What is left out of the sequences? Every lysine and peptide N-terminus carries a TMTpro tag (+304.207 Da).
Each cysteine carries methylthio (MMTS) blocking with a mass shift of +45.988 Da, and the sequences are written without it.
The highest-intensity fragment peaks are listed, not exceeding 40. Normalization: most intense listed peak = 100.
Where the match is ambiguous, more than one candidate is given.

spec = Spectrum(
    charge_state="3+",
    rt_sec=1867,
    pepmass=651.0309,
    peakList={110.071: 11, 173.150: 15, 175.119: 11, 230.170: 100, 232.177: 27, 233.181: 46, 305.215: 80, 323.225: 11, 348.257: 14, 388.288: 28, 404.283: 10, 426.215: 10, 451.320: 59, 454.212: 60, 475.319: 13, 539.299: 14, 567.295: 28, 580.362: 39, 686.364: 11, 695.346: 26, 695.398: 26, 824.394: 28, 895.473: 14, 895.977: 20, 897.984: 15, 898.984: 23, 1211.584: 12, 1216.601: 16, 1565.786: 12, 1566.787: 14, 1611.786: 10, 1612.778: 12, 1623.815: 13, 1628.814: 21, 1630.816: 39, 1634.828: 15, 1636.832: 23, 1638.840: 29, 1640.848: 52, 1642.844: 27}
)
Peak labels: y1 = 451.320, y2 = 580.362, y3 = 695.398, b1 = 454.212, b2 = 567.295, b3 = 695.346, b4 = 824.394, b6++ = 686.364, a1 = 426.215, a2 = 539.299, whole tag = 305.215
Peptide: CIQEKDEK (secure, 99%)
PTMs: only the fixed ones
Chemical formula: C65[13C]21H146N14[15N]6O25S2
Monoisotopic mass: 1950.0736 Da
Mass error: -1.4 ppm
Explained intensity: 37%
Bond coverage: 7 of 7
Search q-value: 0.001
Protein match: Kinectin (KTN1, Q86UP2)
Residues: 736-743
Taxon: Homo sapiens
Residues the ladder does not order: none

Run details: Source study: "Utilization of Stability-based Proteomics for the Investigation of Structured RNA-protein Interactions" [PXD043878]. This one is from Homo sapiens. Experimental condition: strain: LNCaP; material: nuclear lysate. Digest: trypsin. Acquisition details: instrument Orbitrap Exploris 480, fragmentation HCD.